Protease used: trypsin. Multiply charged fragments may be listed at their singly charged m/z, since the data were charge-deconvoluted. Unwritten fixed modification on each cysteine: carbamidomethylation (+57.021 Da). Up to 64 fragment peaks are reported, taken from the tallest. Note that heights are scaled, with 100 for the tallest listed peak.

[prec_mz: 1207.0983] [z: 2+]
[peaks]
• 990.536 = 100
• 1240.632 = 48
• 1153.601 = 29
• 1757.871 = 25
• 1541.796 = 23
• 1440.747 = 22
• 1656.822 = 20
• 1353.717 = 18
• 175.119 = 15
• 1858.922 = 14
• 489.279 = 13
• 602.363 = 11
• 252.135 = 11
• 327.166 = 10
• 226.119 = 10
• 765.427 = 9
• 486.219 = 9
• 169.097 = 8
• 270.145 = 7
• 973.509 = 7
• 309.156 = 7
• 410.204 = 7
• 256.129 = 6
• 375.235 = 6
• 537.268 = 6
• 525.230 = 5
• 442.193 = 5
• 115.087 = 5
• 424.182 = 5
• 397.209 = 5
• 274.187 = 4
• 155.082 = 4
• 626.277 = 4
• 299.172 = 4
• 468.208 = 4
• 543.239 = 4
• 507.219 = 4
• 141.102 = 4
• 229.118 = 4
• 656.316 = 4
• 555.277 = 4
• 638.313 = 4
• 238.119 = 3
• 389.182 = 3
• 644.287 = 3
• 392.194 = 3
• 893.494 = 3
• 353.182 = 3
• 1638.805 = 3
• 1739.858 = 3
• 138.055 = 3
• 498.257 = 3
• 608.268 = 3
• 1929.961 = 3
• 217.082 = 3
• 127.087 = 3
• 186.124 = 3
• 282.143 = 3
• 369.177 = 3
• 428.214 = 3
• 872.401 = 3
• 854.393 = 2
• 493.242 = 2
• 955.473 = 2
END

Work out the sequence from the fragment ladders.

The precursor at m/z 1207.0983 with charge 2+ has a neutral mass of 2412.182 Da.

Take water plus a proton (19.018) as the start and read the y series from the C-terminus:
y1 175.119: +156.101 = R
y2 274.187: +99.068 = V
y3 375.235: +101.048 = T
y4 489.279: +114.044 = N
y5 602.363: +113.084 = L/I
y6 765.427: +163.064 = Y
y8 990.536: +225.109 = maybe P + Q; order not shown
y9 1153.601: +163.065 = Y
y10 1240.632: +87.031 = S
y11 1353.717: +113.085 = L/I
y12 1440.747: +87.030 = S
y13 1541.796: +101.049 = T
y14 1656.822: +115.026 = D
y15 1757.871: +101.049 = T
y16 1858.922: +101.051 = T
y17 1929.961: +71.039 = A
What remains between the final y ion and the whole peptide (MH+)? 483.23 = a gap (residues unknown)

Here is the b series, read from the N-terminus and starting from a proton (1.007):
b2 229.118: +228.111 = maybe D + L/I, or E + V, or M + P; order not shown
b 555.277: +326.159 = a gap (residues unknown)
b 872.401: +317.124 = maybe M + W; order not shown

Given the precursor mass, the b ion at 229.118 and the y ion at 1929.961 break bonds that are 255.12 apart: a gap (residues unknown)

So far the sequence reads [gap 228.111][gap 255.12]ATTDTSLSY[gap 225.109]YLNTVR, with masses in place of the unread parts. Mass does not tell L from I, so L stands for either.

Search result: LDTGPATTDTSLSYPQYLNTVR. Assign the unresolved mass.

LD weighs 228.111, for the gap of 228.111.
TGP weighs 255.122, for the gap of 255.12.
PQ weighs 225.111, for the gap of 225.109.
The whole peptide comes to 2412.181 Da, against 2412.182 measured.

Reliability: almost certain
Assigned peaks: 990.536 y8+, 1240.632 y10+, 1153.601 y9+, 1757.871 y15+, 1541.796 y13+, 1440.747 y12+, 1656.822 y14+, 1353.717 y11+, 175.119 y1+, 1858.922 y16+, 489.279 y4+, 602.363 y5+, 252.135 internal PAT-H2O, 327.166 internal TGPA, 226.119 internal PQ, 765.427 y6+, 486.219 internal PATTD, 169.097 internal PA, 270.145 internal PAT, 973.509 y8-NH3+, 256.129 internal TGP, 375.235 y3+, 537.268 b6-H2O+, 274.187 y2+, 155.082 internal GP, 141.102 internal PA-CO, 229.118 b2+, 555.277 b6+, 638.313 b7-H2O+, 238.119 internal TGP-H2O, 389.182 internal YPQ, 1638.805 y14-H2O+, 1739.858 y15-H2O+, 1929.961 y17+, 217.082 internal DT, 127.087 internal GP-CO, 369.177 b4-H2O+, 872.401 b9+, 854.393 b9-H2O+